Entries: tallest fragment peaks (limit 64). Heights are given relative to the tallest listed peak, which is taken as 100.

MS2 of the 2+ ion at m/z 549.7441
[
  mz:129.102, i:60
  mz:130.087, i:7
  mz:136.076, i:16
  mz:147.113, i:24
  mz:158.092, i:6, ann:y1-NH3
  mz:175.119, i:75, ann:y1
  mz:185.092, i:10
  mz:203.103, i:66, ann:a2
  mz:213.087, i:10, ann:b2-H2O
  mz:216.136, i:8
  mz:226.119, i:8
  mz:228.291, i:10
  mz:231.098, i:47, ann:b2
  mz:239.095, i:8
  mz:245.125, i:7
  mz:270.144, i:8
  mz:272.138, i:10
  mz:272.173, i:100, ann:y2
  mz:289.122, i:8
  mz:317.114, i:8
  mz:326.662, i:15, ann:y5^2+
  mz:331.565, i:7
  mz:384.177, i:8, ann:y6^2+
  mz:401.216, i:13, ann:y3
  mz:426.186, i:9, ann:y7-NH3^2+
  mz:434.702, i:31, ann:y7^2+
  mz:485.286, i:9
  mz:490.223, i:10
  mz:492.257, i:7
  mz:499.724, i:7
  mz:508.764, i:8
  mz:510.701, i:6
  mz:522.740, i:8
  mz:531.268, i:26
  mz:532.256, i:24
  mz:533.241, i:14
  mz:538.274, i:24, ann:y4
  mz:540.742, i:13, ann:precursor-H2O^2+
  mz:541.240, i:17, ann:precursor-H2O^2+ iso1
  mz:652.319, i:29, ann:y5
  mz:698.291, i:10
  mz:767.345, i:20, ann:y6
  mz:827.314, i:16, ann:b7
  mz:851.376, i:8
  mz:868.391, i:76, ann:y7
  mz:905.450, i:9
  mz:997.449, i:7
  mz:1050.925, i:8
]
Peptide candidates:
1) TETDNHEPR (0.99)
Formula: C43H67N15O19; Calculated monoisotopic mass: 1097.4738 Da; Share of listed intensity explained: 62%; Cleavages seen: 7 of 8; Stretches of unproven order: T1-E2

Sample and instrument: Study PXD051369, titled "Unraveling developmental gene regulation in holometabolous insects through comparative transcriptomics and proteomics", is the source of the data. Organism of origin: Bombyx mori. Conditions of this sample: material: whole animal; time: pupa, day 3 post-pupation; stage: pupa. Digested with trypsin. MS instrument: Orbitrap Exploris 480 | fragmentation: HCD.